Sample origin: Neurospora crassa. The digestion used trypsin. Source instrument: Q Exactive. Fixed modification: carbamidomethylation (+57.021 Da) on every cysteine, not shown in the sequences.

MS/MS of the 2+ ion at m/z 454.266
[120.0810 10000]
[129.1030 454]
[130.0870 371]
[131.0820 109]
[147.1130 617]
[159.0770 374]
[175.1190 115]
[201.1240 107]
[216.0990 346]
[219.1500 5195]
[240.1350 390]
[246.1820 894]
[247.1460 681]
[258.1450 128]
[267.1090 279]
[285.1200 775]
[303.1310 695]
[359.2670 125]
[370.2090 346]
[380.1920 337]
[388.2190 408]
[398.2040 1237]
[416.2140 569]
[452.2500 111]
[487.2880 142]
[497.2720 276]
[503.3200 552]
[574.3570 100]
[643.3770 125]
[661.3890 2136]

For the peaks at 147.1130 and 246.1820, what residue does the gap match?
The two peaks differ by 99.0690; this matches valine (V), residue mass 99.0684.

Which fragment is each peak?
F immonium = 120.0810, y1-H2O = 129.1030, y1-NH3 = 130.0870, int(SA-CO) = 131.0820, y1 = 147.1130, int(SA) = 159.0770, int(SL) = 201.1240, int(SAG) = 216.0990, a2 = 219.1500, int(VSA-H2O) = 240.1350, y2 = 246.1820, b2 = 247.1460, int(VSA) = 258.1450, int(SAGS) = 303.1310, y3 = 359.2670, y5 = 503.3200, y6 = 574.3570, y7-H2O = 643.3770, y7 = 661.3890

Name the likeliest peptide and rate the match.
FVSAGSLVK - almost certain, 99%

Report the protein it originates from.
Alpha-aminoadipate reductase (lys-3, Q1K933), residues 1061 to 1069.

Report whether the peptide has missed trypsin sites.
Missed sites: 0.